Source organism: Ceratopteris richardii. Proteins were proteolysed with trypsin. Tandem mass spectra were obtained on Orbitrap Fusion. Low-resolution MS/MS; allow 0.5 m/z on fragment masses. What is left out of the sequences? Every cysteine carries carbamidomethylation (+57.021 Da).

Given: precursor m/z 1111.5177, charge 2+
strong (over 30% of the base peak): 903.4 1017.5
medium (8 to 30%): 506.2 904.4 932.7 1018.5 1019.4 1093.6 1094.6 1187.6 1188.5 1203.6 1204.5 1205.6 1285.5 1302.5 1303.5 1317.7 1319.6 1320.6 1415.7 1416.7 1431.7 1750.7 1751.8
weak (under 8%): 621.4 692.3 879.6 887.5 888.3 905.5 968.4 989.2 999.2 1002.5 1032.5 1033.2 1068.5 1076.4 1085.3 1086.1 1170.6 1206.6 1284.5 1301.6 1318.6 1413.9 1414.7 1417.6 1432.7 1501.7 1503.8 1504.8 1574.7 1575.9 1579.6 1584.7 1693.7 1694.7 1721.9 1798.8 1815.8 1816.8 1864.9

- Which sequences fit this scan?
  SASLIGDFNNWNPNADVMTR
Confidence in the match: 99%

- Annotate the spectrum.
  y4 = 506.2; y5 = 621.4; y6 = 692.3; y8 = 903.4; y9 = 1017.5; y10 = 1203.6; y11 = 1317.7; y12 = 1431.7; y14 = 1693.7; y15 = 1750.7; y16++ = 932.7; y17++ = 989.2; y18++ = 1032.5; b9 = 905.5; b11 = 1205.6; b12 = 1319.6; b13 = 1416.7; b17 = 1815.8; y12-NH3 = 1414.7; b9-H2O = 887.5; b10-NH3 = 1002.5; b11-H2O = 1187.6; b11-NH3 = 1188.5; b12-H2O = 1301.6; b12-NH3 = 1302.5; b15-NH3 = 1584.7; b17-NH3 = 1798.8; y8 isotope = 904.4; y9 isotope = 1018.5; y10 isotope = 1204.5; b11 isotope = 1206.6; b12-NH3 isotope = 1303.5; y11 isotope = 1318.6; b12 isotope = 1320.6; b13 isotope = 1417.6; y12 isotope = 1432.7; y14 isotope = 1694.7; y15 isotope = 1751.8; b17 isotope = 1816.8